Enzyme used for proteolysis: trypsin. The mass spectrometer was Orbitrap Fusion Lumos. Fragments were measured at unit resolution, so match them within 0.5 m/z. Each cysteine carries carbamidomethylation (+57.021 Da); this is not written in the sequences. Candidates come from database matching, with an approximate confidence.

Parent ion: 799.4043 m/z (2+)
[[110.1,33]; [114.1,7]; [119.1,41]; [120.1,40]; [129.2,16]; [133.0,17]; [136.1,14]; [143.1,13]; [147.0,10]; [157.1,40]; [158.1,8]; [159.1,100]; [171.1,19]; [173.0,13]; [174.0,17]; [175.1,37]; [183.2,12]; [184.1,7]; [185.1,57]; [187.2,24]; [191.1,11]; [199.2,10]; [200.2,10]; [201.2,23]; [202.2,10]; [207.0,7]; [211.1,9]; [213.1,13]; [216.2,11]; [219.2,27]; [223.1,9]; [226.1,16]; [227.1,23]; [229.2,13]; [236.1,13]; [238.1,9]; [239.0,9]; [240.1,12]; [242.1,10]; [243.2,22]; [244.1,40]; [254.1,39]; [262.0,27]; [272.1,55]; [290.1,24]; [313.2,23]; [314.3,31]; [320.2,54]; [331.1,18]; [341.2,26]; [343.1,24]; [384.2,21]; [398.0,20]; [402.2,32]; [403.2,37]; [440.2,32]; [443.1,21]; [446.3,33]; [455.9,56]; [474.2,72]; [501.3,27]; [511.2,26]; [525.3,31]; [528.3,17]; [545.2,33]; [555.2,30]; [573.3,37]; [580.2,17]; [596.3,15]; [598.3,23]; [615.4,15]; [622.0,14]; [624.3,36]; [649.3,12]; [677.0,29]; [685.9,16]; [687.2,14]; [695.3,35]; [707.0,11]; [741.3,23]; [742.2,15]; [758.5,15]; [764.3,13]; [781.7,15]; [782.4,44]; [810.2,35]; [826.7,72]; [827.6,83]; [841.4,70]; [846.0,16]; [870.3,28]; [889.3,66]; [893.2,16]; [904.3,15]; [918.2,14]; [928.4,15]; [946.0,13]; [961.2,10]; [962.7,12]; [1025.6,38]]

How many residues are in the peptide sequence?
Residues: 16.

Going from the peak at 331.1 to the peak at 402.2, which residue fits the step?
Gap: 71.1 | Match: alanine (A) | Residue mass: 71.0

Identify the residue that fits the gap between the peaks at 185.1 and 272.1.
Here the gap is 87.0, a match for serine (S) with its residue mass of 87.0.

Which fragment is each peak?
y1 +K	147.0
y3 +SP	331.1
y4 +A	402.2
y5 +V	501.3
y6 +W	687.2
y8 +PG	841.4
y9 +S	928.4
y10 +P	1025.6
y12^2 +AV	598.3
b2 +SP	185.1
b3 +S	272.1
b4 +M	403.2
b5 +A	474.2
b6 +V	573.3
y2-18	226.1
y2-17	227.1
y3-18	313.2
y4-18	384.2
b3-18	254.1
b6-18	555.2
a2	157.1
a6	545.2
a3 or y2	244.1
Imm-W	159.1

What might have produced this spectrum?
1) SPSMAVPSPGWVASPK (prob. 99%)

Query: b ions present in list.
b2, b3, b4, b5 and b6.